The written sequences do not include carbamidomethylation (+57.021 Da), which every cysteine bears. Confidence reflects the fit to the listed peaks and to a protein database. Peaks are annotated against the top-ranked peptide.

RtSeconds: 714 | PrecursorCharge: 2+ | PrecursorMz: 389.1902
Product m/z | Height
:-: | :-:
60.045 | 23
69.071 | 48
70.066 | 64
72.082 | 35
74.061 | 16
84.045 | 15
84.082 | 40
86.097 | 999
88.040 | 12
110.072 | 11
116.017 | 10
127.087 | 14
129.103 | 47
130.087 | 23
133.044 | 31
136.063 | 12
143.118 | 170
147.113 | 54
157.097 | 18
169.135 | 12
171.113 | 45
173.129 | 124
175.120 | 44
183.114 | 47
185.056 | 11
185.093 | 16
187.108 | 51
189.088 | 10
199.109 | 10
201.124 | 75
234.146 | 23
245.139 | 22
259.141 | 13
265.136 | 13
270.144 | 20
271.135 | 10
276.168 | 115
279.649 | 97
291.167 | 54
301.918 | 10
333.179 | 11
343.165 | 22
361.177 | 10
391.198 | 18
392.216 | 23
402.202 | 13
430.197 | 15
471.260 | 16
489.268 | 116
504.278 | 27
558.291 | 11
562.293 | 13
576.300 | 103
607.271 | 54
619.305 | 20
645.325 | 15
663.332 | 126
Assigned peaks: 175.120 [y1]; 276.168 [y2]; 391.198 [y3]; 607.271 [y5]; 171.113 [b2]; 259.141 [y2-NH3]; 143.118 [a2]; 173.129 [int. LS-CO]; 183.114 [int. LS-H2O]; 201.124 [int. LS]; 60.045 [immonium S]; 74.061 [immonium T]; 84.045 [immonium E-H2O]; 86.097 [immonium L/I]; 88.040 [immonium D]
Proposed peptide: GLSEDTR (tentative, 60%); else NSSGDIGK (doubtful, 20%); else none of these (doubtful, 20%)
Observed mass: 776.366 Da

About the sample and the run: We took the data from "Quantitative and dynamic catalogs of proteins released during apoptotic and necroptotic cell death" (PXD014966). The sample comes from Homo sapiens. The sample: time: 1 h; method: label-free. The protease here was trypsin. Fragmentation by HCD.